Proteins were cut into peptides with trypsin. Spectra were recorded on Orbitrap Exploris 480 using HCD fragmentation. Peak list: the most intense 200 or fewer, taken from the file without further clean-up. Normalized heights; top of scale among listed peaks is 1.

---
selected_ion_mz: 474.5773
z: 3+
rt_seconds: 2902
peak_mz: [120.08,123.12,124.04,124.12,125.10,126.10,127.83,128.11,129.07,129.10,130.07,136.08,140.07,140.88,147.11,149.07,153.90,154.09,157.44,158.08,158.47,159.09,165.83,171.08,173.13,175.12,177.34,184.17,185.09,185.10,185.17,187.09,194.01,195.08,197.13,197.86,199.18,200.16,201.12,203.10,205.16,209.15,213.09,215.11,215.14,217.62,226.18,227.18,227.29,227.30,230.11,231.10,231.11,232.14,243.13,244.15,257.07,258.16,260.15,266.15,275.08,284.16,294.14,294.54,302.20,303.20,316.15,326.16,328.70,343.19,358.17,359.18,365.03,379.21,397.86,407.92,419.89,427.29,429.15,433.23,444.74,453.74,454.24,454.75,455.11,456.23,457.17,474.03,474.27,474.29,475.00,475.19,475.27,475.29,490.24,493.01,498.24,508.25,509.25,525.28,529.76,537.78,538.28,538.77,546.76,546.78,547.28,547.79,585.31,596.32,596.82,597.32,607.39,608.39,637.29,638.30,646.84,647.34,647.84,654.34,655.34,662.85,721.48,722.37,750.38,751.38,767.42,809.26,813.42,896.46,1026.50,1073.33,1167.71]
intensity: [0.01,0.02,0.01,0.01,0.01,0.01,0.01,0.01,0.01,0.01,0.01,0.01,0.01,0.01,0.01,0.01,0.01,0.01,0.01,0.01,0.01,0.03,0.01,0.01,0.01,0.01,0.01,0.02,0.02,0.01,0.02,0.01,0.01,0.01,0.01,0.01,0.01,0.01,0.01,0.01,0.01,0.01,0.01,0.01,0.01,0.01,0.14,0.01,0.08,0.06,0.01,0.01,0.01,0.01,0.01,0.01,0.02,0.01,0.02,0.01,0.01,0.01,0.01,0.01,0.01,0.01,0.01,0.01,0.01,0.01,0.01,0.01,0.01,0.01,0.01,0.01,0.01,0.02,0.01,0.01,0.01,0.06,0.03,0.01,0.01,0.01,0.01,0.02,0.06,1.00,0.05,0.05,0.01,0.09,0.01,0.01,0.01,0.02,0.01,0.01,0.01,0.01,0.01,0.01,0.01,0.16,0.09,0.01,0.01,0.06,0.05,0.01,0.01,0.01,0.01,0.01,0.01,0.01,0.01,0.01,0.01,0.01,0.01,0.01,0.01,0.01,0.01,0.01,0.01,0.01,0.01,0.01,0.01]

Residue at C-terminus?
R = arginine.

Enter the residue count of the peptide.
Residues: 11.

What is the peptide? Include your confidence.
ETVWRLEEFGR, probability 99%

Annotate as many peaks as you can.
* 546.78 = y8^2+
* 547.28 = y8^2+ M+1
* 596.32 = y9^2+
* 453.74 = y7^2+
* 596.82 = y9^2+ M+1
* 159.09 = immonium W
* 454.24 = y7^2+ M+1
* 508.25 = y4
* 646.84 = y10^2+
* 379.21 = y3
* 547.79 = y8^2+ M+2
* 213.09 = b2-H2O
* 637.29 = y5
* 232.14 = y2
* 537.78 = y8-H2O^2+
* 538.28 = y8-H2O^2+ M+1
* 120.08 = immonium F
* 654.34 = b5-H2O
* 215.14 = internal LE-CO
* 750.38 = y6
* 597.32 = y9^2+ M+2
* 585.31 = internal WRLE
* 896.46 = b7-H2O
* 203.10 = a2
* 647.34 = y10^2+ M+1
* 201.12 = internal TV
* 655.34 = b5-H2O M+1
* 509.25 = y4 M+1
* 444.74 = y7-H2O^2+
* 231.10 = b2
* 215.11 = y2-NH3
* 173.13 = internal TV-CO
* 498.24 = b4-H2O
* 490.24 = y4-H2O
* 243.13 = internal LE
* 751.38 = y6 M+1
* 638.30 = y5 M+1
* 175.12 = y1
* 454.75 = y7^2+ M+2
* 343.19 = internal WR
* 538.77 = y8-H2O^2+ M+2
* 767.42 = b6-H2O
* 647.84 = y10^2+ M+2